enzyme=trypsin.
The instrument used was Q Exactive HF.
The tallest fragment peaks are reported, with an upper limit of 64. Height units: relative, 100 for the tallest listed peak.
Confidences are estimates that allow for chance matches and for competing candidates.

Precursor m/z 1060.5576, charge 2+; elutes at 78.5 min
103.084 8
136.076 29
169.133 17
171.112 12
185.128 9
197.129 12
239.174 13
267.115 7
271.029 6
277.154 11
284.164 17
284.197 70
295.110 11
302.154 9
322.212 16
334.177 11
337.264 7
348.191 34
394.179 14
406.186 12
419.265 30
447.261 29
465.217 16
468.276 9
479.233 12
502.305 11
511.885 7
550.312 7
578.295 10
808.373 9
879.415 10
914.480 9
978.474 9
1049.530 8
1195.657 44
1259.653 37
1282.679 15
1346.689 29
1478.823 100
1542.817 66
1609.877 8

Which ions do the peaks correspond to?
406.186 = y3, 808.373 = y7, 879.415 = y8, 978.474 = y9, 1049.530 = y10, 1259.653 = y12, 1346.689 = y13, 1542.817 = y15, 171.112 = b2, 284.197 = b3, 447.261 = b4, 578.295 = b5, 914.480 = y9-CH4SO, 1195.657 = y12-CH4SO, 419.265 = a4, 169.133 = int(PV-CO), 185.128 = int(AI), 197.129 = int(PV), 267.115 = int(YM-CO), 277.154 = int(IY), 295.110 = int(YM), 348.191 = int(AIY), 479.233 = int(AIYM), 136.076 = imm(Y)

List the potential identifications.
VAIYMPVSPLAVAAM[Oxidation]LAC[Carbamidomethyl]AR 0.99

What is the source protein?
Acetyl-coenzyme A synthetase 2-like, mitochondrial (ACSS1, Q9NUB1), residues 168 to 187.

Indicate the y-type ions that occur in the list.
y3, y7, y8, y9, y10, y12, y13 and y15.